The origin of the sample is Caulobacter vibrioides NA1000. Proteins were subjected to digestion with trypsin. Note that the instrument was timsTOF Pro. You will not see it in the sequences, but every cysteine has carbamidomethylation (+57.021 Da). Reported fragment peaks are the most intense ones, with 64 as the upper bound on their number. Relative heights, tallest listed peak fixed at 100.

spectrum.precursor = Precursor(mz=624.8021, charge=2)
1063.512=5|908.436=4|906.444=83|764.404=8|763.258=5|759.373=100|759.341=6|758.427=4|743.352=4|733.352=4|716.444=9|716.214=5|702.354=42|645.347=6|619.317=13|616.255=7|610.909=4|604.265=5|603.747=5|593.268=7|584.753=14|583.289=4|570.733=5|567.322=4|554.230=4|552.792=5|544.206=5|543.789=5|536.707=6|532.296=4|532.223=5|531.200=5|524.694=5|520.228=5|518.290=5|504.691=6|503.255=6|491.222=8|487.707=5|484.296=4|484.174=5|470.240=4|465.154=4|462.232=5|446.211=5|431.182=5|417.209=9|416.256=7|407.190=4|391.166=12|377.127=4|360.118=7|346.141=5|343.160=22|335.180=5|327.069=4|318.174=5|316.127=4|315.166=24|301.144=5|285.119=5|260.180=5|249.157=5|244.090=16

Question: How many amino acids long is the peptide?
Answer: 13 residues in total.

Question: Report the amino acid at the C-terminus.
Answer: R, arginine.

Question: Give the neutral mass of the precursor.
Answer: The neutral mass is 1247.590 Da, from (m/z − 1.00728) × 2.

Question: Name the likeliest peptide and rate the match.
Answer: AGDVFGGGGDLQR, 99%

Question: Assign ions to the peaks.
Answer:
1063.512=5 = unknown|908.436=4 = unknown|906.444=83 = y9|764.404=8 = unknown|763.258=5 = unknown|759.373=100 = y8|759.341=6 = unknown|758.427=4 = unknown|743.352=4 = unknown|733.352=4 = unknown|716.444=9 = unknown|716.214=5 = unknown|702.354=42 = y7|645.347=6 = unknown|619.317=13 = unknown|616.255=7 = unknown|610.909=4 = unknown|604.265=5 = b7|603.747=5 = unknown|593.268=7 = unknown|584.753=14 = unknown|583.289=4 = unknown|570.733=5 = unknown|567.322=4 = unknown|554.230=4 = unknown|552.792=5 = unknown|544.206=5 = unknown|543.789=5 = unknown|536.707=6 = unknown|532.296=4 = unknown|532.223=5 = unknown|531.200=5 = unknown|524.694=5 = unknown|520.228=5 = unknown|518.290=5 = unknown|504.691=6 = unknown|503.255=6 = y10++|491.222=8 = unknown|487.707=5 = unknown|484.296=4 = unknown|484.174=5 = unknown|470.240=4 = unknown|465.154=4 = unknown|462.232=5 = unknown|446.211=5 = unknown|431.182=5 = unknown|417.209=9 = unknown|416.256=7 = y3|407.190=4 = unknown|391.166=12 = unknown|377.127=4 = unknown|360.118=7 = unknown|346.141=5 = unknown|343.160=22 = b4|335.180=5 = unknown|327.069=4 = unknown|318.174=5 = unknown|316.127=4 = unknown|315.166=24 = a4|301.144=5 = unknown|285.119=5 = unknown|260.180=5 = unknown|249.157=5 = unknown|244.090=16 = b3

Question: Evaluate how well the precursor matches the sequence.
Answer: theoretical_mz=624.8020; error=+0.1 ppm.